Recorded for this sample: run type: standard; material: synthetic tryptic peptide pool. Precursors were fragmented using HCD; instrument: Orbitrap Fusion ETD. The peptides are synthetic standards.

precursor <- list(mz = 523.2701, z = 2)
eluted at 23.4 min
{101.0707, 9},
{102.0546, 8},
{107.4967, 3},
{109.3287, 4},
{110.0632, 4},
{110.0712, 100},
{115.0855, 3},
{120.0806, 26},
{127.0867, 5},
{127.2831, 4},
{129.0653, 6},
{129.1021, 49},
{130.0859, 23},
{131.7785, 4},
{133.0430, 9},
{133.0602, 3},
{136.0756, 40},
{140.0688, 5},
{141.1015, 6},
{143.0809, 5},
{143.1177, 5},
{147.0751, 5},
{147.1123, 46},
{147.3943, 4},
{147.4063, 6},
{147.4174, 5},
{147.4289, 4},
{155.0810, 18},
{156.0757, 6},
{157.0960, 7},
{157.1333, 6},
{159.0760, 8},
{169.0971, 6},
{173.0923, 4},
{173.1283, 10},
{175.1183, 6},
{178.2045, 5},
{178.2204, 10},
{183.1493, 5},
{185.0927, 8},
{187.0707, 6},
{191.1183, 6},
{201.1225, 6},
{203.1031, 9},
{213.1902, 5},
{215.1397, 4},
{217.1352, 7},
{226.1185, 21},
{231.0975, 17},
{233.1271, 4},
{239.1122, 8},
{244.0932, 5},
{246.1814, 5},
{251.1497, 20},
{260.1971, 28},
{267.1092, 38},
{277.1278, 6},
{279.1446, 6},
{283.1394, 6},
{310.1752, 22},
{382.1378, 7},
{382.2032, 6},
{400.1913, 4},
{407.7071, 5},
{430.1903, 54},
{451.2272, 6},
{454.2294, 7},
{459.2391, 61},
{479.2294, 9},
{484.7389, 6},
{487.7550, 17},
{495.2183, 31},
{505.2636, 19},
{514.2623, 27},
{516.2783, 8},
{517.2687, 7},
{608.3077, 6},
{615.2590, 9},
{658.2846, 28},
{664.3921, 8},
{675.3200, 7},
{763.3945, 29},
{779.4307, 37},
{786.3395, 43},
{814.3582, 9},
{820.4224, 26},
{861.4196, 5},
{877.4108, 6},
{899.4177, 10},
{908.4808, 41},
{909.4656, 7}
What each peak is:
147.1123  y(1) +K
260.1971  y(2) +L
664.3921  y(5) +LYQ
779.4307  y(6) +D
908.4808  y(7) +E
267.1092  b(2) +HE
382.1378  b(3) +D
495.2183  b(4) +L
658.2846  b(5) +Y
786.3395  b(6) +Q
899.4177  b(7) +L
129.1021  y(1)-H2O
130.0859  y(1)-NH3
239.1122  a(2)
514.2623  precursor-H2O^2
101.0707  imm(Q)
102.0546  imm(E)
110.0712  imm(H)
136.0756  imm(Y)
Best candidate: HEDLYQLK
Est. probability: 0.99
PTMs: none
Molecular formula: C47H72N12O15
Bonds covered: 7 of 7
Termini: one end was not made by the enzyme
Residues whose order the peaks leave open: none